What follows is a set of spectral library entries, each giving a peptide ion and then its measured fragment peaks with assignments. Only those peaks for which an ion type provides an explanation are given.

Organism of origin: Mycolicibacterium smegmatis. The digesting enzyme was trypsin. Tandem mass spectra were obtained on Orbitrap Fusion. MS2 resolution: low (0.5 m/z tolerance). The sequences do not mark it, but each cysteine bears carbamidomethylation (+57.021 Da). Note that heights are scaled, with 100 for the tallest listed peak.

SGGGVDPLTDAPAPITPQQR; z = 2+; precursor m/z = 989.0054
157.1;2.77 "y1-H2O+"
175.2;4.25 "y1+"
202.1;3.33 "b3+"
259.1;13.33 "b4+"
330.2;12.52 "a5+"
340.2;3.90 "b5-H2O+"
358.2;6.54 "b5+"
445.2;3.87 "a6+"
455.3;6.68 "b6-H2O+"
473.2;12.21 "b6+"
511.3;6.71 "y4-NH3+"
528.3;37.35 "y4+"
529.2;3.94 "y4+ 13C"
629.5;23.93 "y5+"
630.5;4.65 "y5+ 13C"
665.3;4.12 "b8-H2O+"
666.4;4.76 "b8-NH3+"
683.4;10.15 "b8+"
742.5;3.97 "y6+"
753.1;6.71 "y14++"
766.5;4.97 "b9-H2O+"
784.5;5.17 "b9+"
839.5;49.80 "y7+"
840.5;10.76 "y7+ 13C"
881.5;2.88 "b10-H2O+"
899.5;2.70 "b10+"
910.6;6.19 "y8+"
952.6;3.73 "b11-H2O+"
970.5;8.59 "b11+"
1007.6;100.00 "y9+"
1008.6;23.84 "y9+ 13C"
1078.6;35.72 "y10+"
1079.7;9.60 "y10+ 13C"
1193.7;22.92 "y11+"
1194.7;6.71 "y11+ 13C"
1294.8;23.44 "y12+"
1295.8;7.71 "y12+ 13C"
1504.8;2.81 "y14+"
Chance of being right: 99%

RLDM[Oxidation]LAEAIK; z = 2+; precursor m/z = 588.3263
129.1;78.44 "a1+"
147.1;99.30 "y1+"
270.2;15.46 "b2+"
368.2;19.41 "b3-NH3+"
385.2;33.17 "b3+"
396.4;23.53 "y7++"
532.4;14.75 "b4+"
645.4;24.42 "b5+"
845.4;49.26 "b7+"
916.5;100.00 "b8+"
Chance of being right: 99%